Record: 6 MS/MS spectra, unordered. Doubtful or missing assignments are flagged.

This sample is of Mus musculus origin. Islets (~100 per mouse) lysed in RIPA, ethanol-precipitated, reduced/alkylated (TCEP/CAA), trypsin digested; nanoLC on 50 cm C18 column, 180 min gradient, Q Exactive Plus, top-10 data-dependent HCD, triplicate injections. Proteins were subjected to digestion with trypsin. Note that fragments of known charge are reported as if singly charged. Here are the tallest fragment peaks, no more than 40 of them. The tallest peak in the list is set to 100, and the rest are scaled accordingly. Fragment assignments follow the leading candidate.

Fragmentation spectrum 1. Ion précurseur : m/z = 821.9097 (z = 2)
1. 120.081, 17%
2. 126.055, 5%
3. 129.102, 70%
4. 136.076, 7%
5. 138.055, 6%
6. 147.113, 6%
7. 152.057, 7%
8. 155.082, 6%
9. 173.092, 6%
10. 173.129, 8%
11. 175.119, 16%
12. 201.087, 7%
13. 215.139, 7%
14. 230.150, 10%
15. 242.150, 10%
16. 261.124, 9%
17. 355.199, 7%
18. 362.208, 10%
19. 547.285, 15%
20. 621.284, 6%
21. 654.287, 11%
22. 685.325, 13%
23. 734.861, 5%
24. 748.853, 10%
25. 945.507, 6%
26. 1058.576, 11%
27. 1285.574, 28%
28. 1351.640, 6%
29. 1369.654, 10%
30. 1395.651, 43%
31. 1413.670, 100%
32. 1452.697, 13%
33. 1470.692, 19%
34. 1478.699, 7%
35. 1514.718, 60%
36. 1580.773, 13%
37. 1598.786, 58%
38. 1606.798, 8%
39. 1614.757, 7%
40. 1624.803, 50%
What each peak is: {"129.102": "y1-H2O", "136.076": "Imm-Y", "147.113": "y1", "230.150": "b2", "547.285": "y6", "748.853": "b14++", "1395.651": "b13", "1413.670": "y13", "1478.699": "b14-H2O"}
ID: TKPYIQVDIGGGQTK and a calcium ion in place of two protons (+37.947 Da), position not fixed by the fragments [possible, 40%]

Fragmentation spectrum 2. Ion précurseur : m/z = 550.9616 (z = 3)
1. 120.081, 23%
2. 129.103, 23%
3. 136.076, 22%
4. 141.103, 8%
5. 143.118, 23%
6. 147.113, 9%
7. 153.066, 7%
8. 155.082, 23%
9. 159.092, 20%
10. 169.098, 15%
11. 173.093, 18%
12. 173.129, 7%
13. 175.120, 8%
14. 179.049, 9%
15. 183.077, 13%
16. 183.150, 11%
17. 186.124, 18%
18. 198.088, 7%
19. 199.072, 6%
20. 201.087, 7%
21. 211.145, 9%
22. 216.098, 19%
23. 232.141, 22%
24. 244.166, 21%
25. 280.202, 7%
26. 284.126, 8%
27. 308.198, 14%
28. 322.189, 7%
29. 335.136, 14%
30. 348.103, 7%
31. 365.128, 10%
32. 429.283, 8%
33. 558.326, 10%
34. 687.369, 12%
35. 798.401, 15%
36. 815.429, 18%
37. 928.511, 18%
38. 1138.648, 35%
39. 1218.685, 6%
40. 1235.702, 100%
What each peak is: {"129.103": "y1-H2O", "147.113": "y1", "173.093": "a2", "183.077": "b2-H2O", "183.150": "int. PI-CO", "198.088": "int. TN-H2O", "201.087": "b2", "211.145": "int. PI", "216.098": "int. TN", "244.166": "y2", "284.126": "b3-H2O", "308.198": "int. PPI", "429.283": "y3", "558.326": "y4", "687.369": "y5", "798.401": "y6-NH3", "815.429": "y6", "928.511": "y7", "1138.648": "y9", "1218.685": "y10-NH3", "1235.702": "y10"}
ID: EATNPPIIQEEK[Carbamidomethyl]PK [likely, 75%]

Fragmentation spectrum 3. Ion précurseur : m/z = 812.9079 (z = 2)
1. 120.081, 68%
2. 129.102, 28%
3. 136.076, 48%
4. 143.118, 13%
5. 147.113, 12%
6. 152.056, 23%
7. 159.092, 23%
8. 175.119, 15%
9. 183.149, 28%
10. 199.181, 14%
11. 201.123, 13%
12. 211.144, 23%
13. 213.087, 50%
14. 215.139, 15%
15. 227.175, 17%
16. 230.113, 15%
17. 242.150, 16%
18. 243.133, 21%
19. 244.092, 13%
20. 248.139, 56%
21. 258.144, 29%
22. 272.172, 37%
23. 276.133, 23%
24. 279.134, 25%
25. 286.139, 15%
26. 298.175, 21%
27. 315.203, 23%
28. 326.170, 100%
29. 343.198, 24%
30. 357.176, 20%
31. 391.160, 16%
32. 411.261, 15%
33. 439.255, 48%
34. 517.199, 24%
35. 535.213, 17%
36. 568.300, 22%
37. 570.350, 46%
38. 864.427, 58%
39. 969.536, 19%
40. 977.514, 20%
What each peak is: {"120.081": "Imm-F", "129.102": "y1-H2O", "147.113": "y1", "248.139": "a2", "258.144": "int. SGI", "276.133": "b2", "343.198": "y3-NH3", "391.160": "b3", "517.199": "b5-H2O", "535.213": "b5", "864.427": "y7", "977.514": "y8"}
ID: [Carbamidomethyl]-AFDSGIIPMEFVNK [possible, 40%]

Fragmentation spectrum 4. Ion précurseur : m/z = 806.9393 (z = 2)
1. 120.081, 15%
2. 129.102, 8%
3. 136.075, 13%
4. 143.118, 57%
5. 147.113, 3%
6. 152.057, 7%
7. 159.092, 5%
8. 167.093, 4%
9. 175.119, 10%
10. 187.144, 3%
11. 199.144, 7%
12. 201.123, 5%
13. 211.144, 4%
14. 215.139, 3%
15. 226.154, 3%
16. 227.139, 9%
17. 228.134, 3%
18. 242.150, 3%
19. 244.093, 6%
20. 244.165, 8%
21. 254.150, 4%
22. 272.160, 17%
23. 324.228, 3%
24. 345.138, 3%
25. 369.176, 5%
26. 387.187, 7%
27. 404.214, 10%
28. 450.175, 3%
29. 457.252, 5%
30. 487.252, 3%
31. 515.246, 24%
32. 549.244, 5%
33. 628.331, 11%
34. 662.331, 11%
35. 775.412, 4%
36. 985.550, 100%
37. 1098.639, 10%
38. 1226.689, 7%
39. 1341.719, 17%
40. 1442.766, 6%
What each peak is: {"143.118": "a1", "175.119": "y1", "211.144": "int. LP", "242.150": "int. QL", "244.093": "int. DQ", "244.165": "a2", "254.150": "b2-H2O", "272.160": "b2", "324.228": "int. LPL", "345.138": "int. TDQ", "369.176": "b3-H2O", "387.187": "b3", "450.175": "y3", "487.252": "a4", "515.246": "b4", "549.244": "y4", "628.331": "b5", "662.331": "y5", "775.412": "y6", "985.550": "y8", "1098.639": "y9", "1226.689": "y10", "1341.719": "y11", "1442.766": "y12"}
ID: [Carbamidomethyl]-LTDQLPLIIVC[Carbamidomethyl]DR [probable, 85%]

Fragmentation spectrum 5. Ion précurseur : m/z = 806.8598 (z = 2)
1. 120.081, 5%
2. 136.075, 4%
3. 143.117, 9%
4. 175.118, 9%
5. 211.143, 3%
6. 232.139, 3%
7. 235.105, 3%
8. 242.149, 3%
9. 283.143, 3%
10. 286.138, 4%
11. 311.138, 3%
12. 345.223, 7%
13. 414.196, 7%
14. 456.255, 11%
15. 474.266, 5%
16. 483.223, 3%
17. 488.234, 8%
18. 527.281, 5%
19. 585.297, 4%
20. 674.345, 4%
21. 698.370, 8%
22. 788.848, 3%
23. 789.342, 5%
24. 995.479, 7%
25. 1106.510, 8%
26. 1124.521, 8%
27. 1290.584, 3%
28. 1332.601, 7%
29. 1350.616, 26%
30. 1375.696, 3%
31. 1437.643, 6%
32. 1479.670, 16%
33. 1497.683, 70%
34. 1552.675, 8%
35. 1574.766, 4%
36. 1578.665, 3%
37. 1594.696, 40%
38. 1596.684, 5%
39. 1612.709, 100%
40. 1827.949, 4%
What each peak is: {"120.081": "Imm-F", "175.118": "y1", "232.139": "y2", "235.105": "a2", "345.223": "y3", "456.255": "y4-H2O", "474.266": "y4", "585.297": "y5-H2O", "674.345": "y6", "1106.510": "y10-H2O", "1124.521": "y10", "1332.601": "y12-H2O", "1350.616": "y12", "1479.670": "y13-H2O", "1497.683": "y13", "1612.709": "prec"}
ID: DFPEEVAIAEELGR, carrying a calcium ion in place of two protons (+37.947 Da) at an undetermined site [probable, 90%]

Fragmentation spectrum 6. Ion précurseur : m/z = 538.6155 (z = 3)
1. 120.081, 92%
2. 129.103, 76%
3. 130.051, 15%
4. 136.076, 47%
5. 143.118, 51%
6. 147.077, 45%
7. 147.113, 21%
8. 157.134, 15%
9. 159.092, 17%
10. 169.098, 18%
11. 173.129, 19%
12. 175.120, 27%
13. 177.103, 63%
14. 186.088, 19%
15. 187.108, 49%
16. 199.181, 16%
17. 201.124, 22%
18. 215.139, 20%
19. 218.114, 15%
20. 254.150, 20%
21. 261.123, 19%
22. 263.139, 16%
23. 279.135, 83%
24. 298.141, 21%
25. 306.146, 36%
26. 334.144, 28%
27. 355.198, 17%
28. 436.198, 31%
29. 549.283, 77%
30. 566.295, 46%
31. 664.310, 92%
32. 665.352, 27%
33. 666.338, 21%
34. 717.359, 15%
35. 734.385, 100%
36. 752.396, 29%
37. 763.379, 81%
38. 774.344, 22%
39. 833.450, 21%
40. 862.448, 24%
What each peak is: {"129.103": "a1", "169.098": "int. VS-H2O", "175.120": "y1", "187.108": "int. VS", "215.139": "int. LT", "254.150": "b2", "355.198": "b3", "436.198": "y3", "549.283": "y4", "566.295": "b5", "664.310": "y5", "734.385": "b7-H2O", "752.396": "b7", "763.379": "y6", "833.450": "b8-H2O", "862.448": "y7"}
ID: [Carbamidomethyl]-VPTPNVSVVDLTC[Carbamidomethyl]R [likely, 65%]